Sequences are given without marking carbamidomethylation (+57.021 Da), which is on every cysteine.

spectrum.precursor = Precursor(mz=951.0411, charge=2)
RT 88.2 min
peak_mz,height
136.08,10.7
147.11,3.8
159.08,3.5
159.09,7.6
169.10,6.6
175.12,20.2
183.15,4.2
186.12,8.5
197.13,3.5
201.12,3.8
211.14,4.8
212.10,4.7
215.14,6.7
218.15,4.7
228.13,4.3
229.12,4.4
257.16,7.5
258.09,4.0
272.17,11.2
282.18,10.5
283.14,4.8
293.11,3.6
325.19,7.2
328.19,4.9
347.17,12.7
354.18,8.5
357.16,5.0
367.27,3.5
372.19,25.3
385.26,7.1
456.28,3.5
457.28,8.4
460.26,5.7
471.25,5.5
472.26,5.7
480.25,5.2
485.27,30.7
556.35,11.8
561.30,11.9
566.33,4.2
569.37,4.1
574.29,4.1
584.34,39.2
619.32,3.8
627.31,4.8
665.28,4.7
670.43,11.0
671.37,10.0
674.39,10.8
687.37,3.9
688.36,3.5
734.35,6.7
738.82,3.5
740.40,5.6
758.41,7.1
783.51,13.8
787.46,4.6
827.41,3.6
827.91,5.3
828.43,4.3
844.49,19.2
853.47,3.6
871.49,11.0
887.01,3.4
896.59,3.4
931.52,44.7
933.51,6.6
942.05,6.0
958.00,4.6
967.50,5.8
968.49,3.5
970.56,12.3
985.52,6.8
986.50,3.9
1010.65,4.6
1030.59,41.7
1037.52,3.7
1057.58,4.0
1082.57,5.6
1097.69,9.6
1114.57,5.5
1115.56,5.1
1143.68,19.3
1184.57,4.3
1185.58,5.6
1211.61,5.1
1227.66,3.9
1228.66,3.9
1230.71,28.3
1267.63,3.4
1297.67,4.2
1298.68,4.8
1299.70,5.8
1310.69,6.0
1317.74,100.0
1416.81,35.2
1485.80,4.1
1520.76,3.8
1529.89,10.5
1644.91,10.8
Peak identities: y1 +R (175.12), y3 +GD (347.17), y4 +I (460.26), y5 +T (561.30), y6 +L (674.39), y8 +GL (844.49), y9 +S (931.52), y10 +V (1030.59), y11 +L (1143.68), y12 +S (1230.71), y13 +S (1317.74), y14 +V (1416.81), y15 +L (1529.89), y16 +D (1644.91), y17++ +K (887.01), b3 +AGK (257.16), b4 +D (372.19), b5 +L (485.27), b6 +V (584.34), b7 +S (671.37), b8 +S (758.41), b9 +L (871.49), b10 +V (970.56), b11 +S (1057.58), b4-H2O (354.18), b6-H2O (566.33), b8-H2O (740.40), b9-H2O (853.47), a5 (457.28), a6 (556.35), precursor-H2O++ (942.05), internal GK (186.12), internal LT-H2O (197.13), internal SL (201.12), internal LT (215.14), internal DL (229.12), internal DLV (328.19), internal KDLV (456.28)
Proposed sequence: AGKDLVSSLVSGLLTIGDR (prob. 99%)
Modified residues: none | Chemical formula: C82H145N23O28 | Calculated monoisotopic mass: 1900.0629 Da | Explained intensity: 64% | Bonds covered: 15 of 18 | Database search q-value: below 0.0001 | Taxon: Nasonia vitripennis | Measured neutral mass: 1900.068 Da | Stretches of unproven order: A1-G2, G12-L13, G17-D18

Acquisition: This sample is of Nasonia vitripennis origin. Protease for the digest: trypsin. Analysis was carried out on Q Exactive HF.